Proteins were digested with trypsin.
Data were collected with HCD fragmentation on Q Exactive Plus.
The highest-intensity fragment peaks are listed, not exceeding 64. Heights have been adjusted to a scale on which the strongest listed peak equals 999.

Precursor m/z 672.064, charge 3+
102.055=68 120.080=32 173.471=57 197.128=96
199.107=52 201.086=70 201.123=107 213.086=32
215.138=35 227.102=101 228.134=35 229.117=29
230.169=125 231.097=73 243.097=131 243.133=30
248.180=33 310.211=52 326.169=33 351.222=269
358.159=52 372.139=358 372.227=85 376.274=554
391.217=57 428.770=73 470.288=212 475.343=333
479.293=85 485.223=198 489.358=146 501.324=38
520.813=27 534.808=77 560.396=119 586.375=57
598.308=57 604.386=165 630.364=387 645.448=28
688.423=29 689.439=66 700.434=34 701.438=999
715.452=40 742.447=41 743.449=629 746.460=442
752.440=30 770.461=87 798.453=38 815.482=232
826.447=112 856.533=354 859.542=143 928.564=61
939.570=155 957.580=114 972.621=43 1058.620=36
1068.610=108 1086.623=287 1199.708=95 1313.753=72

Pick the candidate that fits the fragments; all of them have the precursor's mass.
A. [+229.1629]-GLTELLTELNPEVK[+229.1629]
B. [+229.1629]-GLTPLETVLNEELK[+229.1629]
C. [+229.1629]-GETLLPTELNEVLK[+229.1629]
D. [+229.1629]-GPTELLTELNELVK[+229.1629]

Option A. Tally of matched b and y ions: 15 for A, 3 for B, 4 for C and 2 for D.

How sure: 0.99
Explained peaks: 102.055: E immonium, 197.128: int(LT-H2O), 199.107: int(PE-CO), 201.123: int(EV-CO), 213.086: int(TE-H2O), 215.138: int(LT), 227.102: int(PE), 228.134: int(LN), 229.117: int(EV), 230.169: intact tag, 231.097: int(TE), 243.133: int(EL), 326.169: int(PEV), 351.222: y4++, 376.274: y1, 475.343: y2, 501.324: b3, 586.375: y3-H2O, 604.386: y3, 630.364: b4, 701.438: y4, 715.452: a5, 743.449: b5, 798.453: y5-NH3, 815.482: y5, 856.533: b6, 928.564: y6, 939.570: b7-H2O, 957.580: b7, 1058.620: a8, 1068.610: b8-H2O, 1086.623: b8, 1199.708: b9, 1313.753: b10